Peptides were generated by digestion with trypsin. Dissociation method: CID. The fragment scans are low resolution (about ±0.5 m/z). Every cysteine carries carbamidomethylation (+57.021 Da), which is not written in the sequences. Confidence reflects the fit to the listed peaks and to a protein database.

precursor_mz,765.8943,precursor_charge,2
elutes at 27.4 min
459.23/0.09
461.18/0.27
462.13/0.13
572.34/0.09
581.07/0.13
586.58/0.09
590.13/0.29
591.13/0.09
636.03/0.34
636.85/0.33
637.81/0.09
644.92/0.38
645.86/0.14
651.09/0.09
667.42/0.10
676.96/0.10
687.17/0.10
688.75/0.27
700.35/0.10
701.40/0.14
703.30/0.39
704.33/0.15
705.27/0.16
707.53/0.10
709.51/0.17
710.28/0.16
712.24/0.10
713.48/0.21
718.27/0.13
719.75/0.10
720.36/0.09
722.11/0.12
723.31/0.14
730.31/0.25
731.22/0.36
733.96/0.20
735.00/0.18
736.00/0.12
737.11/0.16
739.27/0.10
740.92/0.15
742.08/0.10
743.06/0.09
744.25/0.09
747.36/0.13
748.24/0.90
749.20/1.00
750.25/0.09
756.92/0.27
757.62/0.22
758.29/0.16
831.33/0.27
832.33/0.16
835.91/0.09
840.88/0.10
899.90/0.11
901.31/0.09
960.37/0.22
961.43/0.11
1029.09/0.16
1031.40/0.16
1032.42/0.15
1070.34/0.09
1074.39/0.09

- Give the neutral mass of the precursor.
  It comes to 1529.774 Da, via (m/z − 1.00728) × 2.

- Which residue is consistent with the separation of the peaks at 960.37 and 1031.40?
  Gap: 71.03 | Match: alanine (A) | Residue mass: 71.04

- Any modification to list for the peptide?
  Negative.

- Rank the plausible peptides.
  LEQEAEKLEGSAAR (confidence 99%)

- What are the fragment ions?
  461.18 is y5+, 590.13 is y6+, 703.30 is y7+, 831.33 is y8+, 960.37 is y9+, 1031.40 is y10+, 644.92 is y12++, 1070.34 is b9+, 756.92 is precursor-H2O++, 591.13 is y6+ isotope, 704.33 is y7+ isotope, 832.33 is y8+ isotope, 961.43 is y9+ isotope